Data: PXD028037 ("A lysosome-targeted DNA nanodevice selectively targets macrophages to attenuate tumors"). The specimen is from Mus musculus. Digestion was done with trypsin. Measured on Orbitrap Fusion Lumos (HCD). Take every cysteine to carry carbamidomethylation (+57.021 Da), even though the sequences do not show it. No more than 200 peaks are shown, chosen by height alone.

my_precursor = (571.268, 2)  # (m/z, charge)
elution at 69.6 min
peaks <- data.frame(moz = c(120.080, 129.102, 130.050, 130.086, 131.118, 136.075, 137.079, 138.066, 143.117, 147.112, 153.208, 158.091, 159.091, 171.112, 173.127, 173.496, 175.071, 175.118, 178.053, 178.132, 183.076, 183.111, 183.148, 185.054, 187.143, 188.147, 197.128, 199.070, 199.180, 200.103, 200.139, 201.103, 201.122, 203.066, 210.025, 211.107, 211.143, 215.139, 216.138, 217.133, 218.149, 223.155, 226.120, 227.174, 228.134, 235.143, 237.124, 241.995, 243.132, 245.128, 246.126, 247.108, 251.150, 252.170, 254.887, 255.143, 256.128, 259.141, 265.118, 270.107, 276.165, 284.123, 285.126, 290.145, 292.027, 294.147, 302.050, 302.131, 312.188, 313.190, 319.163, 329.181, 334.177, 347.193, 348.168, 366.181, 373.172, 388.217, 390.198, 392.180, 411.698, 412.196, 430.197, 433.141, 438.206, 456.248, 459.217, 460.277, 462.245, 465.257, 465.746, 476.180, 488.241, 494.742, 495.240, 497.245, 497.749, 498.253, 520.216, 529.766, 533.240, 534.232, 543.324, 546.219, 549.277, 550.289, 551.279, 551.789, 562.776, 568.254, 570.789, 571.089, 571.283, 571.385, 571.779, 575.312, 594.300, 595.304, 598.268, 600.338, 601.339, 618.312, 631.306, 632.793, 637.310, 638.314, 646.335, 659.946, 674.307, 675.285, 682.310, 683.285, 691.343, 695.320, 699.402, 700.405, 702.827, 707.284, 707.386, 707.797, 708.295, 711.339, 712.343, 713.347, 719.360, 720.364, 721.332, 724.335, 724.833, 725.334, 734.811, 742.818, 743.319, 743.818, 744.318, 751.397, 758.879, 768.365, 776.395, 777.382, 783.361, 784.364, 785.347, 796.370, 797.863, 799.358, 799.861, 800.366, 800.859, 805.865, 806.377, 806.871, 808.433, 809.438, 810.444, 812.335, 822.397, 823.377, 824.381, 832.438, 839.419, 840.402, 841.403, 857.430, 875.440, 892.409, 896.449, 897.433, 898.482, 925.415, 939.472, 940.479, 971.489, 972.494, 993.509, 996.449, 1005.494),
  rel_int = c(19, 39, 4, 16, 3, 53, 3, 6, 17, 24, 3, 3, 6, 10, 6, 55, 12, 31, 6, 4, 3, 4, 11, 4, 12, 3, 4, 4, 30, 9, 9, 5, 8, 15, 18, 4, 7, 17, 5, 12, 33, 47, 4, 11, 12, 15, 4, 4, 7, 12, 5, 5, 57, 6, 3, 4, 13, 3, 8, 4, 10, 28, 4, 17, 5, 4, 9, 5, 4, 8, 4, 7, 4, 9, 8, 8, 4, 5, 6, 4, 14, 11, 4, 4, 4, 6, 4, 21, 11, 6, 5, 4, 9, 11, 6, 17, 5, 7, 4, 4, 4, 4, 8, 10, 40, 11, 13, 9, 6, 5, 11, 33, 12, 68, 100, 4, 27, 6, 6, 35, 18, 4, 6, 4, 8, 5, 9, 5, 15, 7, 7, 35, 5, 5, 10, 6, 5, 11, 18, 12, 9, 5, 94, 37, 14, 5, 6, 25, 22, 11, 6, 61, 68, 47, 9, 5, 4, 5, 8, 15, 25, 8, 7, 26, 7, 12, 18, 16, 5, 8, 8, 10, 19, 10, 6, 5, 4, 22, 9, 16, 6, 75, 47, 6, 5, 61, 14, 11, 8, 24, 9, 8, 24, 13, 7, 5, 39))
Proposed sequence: DSVQYSWTR, very high
Modified residues: none | Protein: T-lymphocyte surface antigen Ly-9 (Ly9, Q01965) | Neutral mass: 1140.521 Da | Stretches of unproven order: D1-S2
Fragment annotation: 175.118 y1, 276.165 y2, 462.245 y3, 549.277 y4, 712.343 y5, 840.402 y6, 939.472 y7, 203.066 b2, 302.131 b3, 430.197 b4, 158.091 y1-NH3, 259.141 y2-NH3, 695.320 y5-NH3, 348.168 y5-NH3^2, 822.397 y6-H2O, 823.377 y6-NH3, 411.698 y6-H2O^2, 185.054 b2-H2O, 284.123 b3-H2O, 175.071 a2, 136.075 imm Y, 159.091 imm W, 137.079 imm Y isotope, 285.126 b3-H2O isotope, 412.196 y6-H2O^2 isotope, 713.347 y5 isotope, 824.381 y6-NH3 isotope, 841.403 y6 isotope, 940.479 y7 isotope
Apparently also in the isolation window: HLDMADLEAK/2 at m/z 571.78, with 147.112 y1, 218.149 y2, 251.150 b2, 347.193 y3, 460.277 y4, 568.254 b5, 683.285 b6, 777.382 y7, 796.370 b7, 892.409 y8, 996.449 b9, 1005.494 y9